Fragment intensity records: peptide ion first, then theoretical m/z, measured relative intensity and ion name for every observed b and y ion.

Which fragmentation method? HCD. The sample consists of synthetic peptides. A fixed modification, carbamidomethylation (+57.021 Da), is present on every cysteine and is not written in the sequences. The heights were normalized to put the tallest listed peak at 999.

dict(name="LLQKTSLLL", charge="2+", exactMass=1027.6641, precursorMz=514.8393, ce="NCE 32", mz=[132.102, 227.175, 245.186, 671.409, 674.445, 784.493, 802.503, 897.577], intensity=[559, 390, 320, 400, 200, 999, 350, 190], assignment=["y1", "b2", "y2", "b6", "y6", "b7", "y7", "b8"])

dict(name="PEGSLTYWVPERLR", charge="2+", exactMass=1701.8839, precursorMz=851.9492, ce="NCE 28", mz=[175.119, 227.103, 284.124, 288.203, 371.156, 444.304, 484.240, 559.809, 585.288, 666.875, 670.399, 738.902, 748.351, 764.893, 769.468, 803.423, 934.430, 955.547, 1033.499, 1118.611, 1130.552, 1219.658, 1259.594, 1415.695, 1528.779], intensity=[230, 80, 110, 50, 50, 130, 40, 50, 30, 30, 260, 999, 50, 20, 90, 100, 70, 90, 110, 100, 30, 90, 60, 40, 110], assignment=["y1", "b2", "b3", "y2", "b4", "y3", "b5", "y8(2+)", "b6", "y10(2+)", "y5", "y12(2+)", "b7", "b13(2+)", "y6", "y13(2+)", "b8", "y7", "b9", "y8", "b10", "y9", "b11", "b12", "b13"])

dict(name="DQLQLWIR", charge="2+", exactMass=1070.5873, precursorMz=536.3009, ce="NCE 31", mz=[175.119, 244.093, 288.203, 357.177, 474.282, 485.235, 587.366, 598.320, 715.425, 828.509], intensity=[180, 959, 190, 150, 360, 40, 569, 30, 839, 999], assignment=["y1", "b2", "y2", "b3", "y3", "b4", "y4", "b5", "y5", "y6"])

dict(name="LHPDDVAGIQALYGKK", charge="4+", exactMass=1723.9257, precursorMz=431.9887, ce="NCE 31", mz=[147.113, 251.150, 275.208, 289.632, 304.692, 332.229, 340.211, 404.240, 459.738, 460.782, 463.230, 489.293, 495.293, 524.811, 578.257, 608.377, 677.325, 679.414, 805.384, 807.472, 920.556], intensity=[290, 999, 70, 60, 20, 220, 20, 170, 20, 110, 60, 509, 410, 380, 969, 260, 569, 589, 80, 500, 20], assignment=["y1", "b2", "y2", "b5(2+)", "y5(2+)", "y3", "y6(2+)", "y7(2+)", "b9(2+)", "y8(2+)", "b4", "y9(2+)", "y4", "y10(2+)", "b5", "y5", "b6", "y6", "b8", "y7", "y8"])

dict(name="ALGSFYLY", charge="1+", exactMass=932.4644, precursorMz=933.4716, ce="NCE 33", mz=[182.081, 185.128, 242.150, 295.165, 329.182, 476.250, 639.314, 752.398], intensity=[214, 874, 535, 767, 839, 874, 999, 250], assignment=["y1", "b2", "b3", "y2", "b4", "b5", "b6", "b7"])